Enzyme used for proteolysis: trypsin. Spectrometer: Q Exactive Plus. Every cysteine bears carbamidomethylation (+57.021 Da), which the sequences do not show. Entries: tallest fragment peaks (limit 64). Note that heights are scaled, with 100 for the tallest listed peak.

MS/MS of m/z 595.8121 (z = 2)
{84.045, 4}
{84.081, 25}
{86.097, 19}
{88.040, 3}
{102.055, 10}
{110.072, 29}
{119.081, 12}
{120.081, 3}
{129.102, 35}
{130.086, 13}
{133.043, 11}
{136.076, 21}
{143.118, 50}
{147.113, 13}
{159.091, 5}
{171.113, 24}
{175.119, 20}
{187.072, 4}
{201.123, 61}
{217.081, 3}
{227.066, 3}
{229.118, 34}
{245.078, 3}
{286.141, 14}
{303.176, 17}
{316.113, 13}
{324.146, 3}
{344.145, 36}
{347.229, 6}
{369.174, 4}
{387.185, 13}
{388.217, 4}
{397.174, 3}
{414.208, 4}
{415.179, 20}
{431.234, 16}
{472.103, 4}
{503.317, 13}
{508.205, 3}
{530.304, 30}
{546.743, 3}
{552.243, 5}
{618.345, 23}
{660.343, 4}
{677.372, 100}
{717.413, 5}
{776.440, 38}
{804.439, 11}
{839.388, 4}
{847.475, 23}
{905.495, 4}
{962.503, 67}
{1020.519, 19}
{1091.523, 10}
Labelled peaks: {"y1": 175.119, "y2": 303.176, "y3": 431.234, "y4": 530.304, "y5": 677.372, "y6": 776.440, "y7": 847.475, "y8": 962.503, "b2": 229.118, "b3": 344.145, "b4": 415.179, "y3-NH3": 414.208, "y5-NH3": 660.343, "b4-H2O": 397.174, "a2": 201.123, "a4": 387.185, "int. AV-CO": 143.118, "int. AV": 171.113, "int. DA": 187.072, "int. ED-CO": 217.081, "int. ED-H2O": 227.066, "int. ED": 245.078, "int. DAV": 286.141, "int. EDA": 316.113, "imm E-H2O": 84.045, "imm D": 88.040, "imm E": 102.055, "imm F": 120.081}
Top hit: VEDAVFVQQR
Est. probability: 0.99
PTMs: none
Calculated mass: 1189.6091 Da
Error: +0.4 ppm
Intensity explained: 67%
Backbone bonds with an ion: 8 of 9
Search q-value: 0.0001
Observed mass: 1189.610 Da
Order not shown by the fragments: V1-E2